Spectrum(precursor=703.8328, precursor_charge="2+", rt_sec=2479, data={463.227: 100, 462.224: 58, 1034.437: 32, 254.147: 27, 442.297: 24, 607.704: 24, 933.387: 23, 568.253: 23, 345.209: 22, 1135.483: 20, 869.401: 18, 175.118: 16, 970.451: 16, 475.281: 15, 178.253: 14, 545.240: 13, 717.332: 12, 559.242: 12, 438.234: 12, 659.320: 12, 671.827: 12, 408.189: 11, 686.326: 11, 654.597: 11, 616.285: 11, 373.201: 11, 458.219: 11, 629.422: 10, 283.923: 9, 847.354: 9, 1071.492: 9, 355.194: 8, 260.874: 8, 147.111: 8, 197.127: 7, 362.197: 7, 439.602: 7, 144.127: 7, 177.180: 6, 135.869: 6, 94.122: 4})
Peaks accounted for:
147.111	y1 +K
408.189	y3 +NM[Oxidation]
545.240	y4 +H
616.285	y5 +A
717.332	y6 +T
933.387	y8 +SE
1034.437	y9 +T
1135.483	y10 +T
568.253	y10++
373.201	b4
869.401	y8-CH4SO
970.451	y9-CH4SO
1071.492	y10-CH4SO
559.242	y10-H2O++
254.147	b3-H2O
355.194	b4-H2O
345.209	a4
671.827	prec-CH4SO++
Sequence: GTLTTSETAHNM[Oxidation]K
Match confidence: 99%
Theoretical neutral mass: 1405.6507 Da
Mass error: +0.2 ppm
Matched intensity: 42%
Bonds covered: 8 of 12
Observed mass: 1405.651 Da

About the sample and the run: Sample conditions: organism: Saccharomyces cerevisiae. The peptides result from digestion with trypsin. Fragmentation by HCD.